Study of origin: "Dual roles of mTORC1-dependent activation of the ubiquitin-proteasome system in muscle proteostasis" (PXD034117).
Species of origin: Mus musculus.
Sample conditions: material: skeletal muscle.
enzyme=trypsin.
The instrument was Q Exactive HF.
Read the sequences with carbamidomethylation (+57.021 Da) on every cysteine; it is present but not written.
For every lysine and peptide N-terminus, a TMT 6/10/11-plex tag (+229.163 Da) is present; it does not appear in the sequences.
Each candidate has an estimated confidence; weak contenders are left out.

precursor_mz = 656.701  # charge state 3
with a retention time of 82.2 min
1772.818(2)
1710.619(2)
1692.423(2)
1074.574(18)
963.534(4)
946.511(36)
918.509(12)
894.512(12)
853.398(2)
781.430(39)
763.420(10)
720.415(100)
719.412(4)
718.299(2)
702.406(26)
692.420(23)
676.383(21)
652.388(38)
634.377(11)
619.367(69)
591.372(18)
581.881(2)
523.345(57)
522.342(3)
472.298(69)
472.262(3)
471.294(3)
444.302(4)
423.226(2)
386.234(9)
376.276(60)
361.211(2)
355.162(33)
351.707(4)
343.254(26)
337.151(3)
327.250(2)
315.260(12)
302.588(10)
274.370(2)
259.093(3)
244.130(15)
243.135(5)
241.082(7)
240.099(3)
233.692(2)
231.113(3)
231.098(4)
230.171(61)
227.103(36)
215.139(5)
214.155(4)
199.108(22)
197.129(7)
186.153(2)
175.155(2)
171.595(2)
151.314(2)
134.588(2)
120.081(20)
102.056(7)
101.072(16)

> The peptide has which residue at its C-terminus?
Lysine (K).

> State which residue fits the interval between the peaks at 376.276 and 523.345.
The difference is 147.069, which corresponds to phenylalanine (F), residue mass 147.068.

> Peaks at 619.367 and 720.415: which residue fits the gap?
gap=101.048; residue=threonine (T); residue mass=101.048

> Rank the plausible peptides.
IEFTPEQIEEFK (0.99)

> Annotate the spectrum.
m/z 101.072: Q immonium
m/z 102.056: E immonium
m/z 120.081: F immonium
m/z 199.108: int(TP)
m/z 215.139: int(IE-CO)
m/z 227.103: int(PE)
m/z 230.171: cleaved tag
m/z 231.098: int(EE-CO)
m/z 241.082: int(EE-H2O)
m/z 243.135: int(IE)
m/z 259.093: int(EE)
m/z 315.260: a(1)+
m/z 337.151: int(PEQ-H2O)
m/z 343.254: b(1)+
m/z 355.162: int(PEQ)
m/z 376.276: y(1)+
m/z 444.302: a(2)+
m/z 472.298: b(2)+
m/z 523.345: y(2)+
m/z 591.372: a(3)+
m/z 619.367: b(3)+
m/z 634.377: y(3)-H2O+
m/z 652.388: y(3)+
m/z 692.420: a(4)+
m/z 702.406: b(4)-H2O+
m/z 720.415: b(4)+
m/z 763.420: y(4)-H2O+
m/z 781.430: y(4)+
m/z 894.512: y(5)+
m/z 918.509: a(6)+
m/z 946.511: b(6)+
m/z 1074.574: b(7)+

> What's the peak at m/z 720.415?
You are looking at b(4)+ at m/z 720.415, which corresponds to the first 4 residues (IEFT), charge 1+.

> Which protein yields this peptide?
Myosin light chain 3 (Myl3, P09542), residues 53 to 64.

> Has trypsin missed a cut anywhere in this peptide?
Missed sites: 0.